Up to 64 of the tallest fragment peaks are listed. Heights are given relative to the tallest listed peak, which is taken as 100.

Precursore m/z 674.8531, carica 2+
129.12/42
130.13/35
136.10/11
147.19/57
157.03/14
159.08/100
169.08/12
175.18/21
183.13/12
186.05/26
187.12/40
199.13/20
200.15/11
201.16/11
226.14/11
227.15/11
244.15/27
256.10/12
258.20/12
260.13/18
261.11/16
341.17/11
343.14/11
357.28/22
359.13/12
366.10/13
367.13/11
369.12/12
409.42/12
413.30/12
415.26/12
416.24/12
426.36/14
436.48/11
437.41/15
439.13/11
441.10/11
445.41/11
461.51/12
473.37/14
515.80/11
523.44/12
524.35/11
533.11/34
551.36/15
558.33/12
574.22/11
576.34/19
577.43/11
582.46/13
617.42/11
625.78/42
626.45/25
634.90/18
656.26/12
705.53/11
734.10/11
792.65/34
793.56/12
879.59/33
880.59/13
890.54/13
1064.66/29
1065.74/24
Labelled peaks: y1+ = 147.19, y2+ = 260.13, y3+ = 357.28, y7+ = 890.54, b2+ = 187.12, b3+ = 244.15, y1-H2O+ = 129.12, y4-H3PO4+ = 426.36, y7-H3PO4+ = 792.65, y8-H3PO4+ = 879.59, y10-H3PO4+ = 1064.66, y10-H3PO4++ = 533.11, b2-H2O+ = 169.08, b3-H2O+ = 226.14, a2+ = 159.08, y5-H3PO4+ or y11-H3PO4++ = 582.46, precursor-H3PO4++ = 625.78, y8-H3PO4+ iso1 = 880.59, y10-H3PO4+ iso1 = 1065.74
Proposed peptide: SVGQSPLRS(ph)PLK (98%)
Precursor mass error: +0.4 ppm
Explained intensity: 48%
Cleavages seen: 6 of 11
Neutral mass: 1347.692 Da

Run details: The material is from Mus musculus. Which instrument? Orbitrap Fusion Lumos. MS2 resolution: low (0.5 m/z tolerance).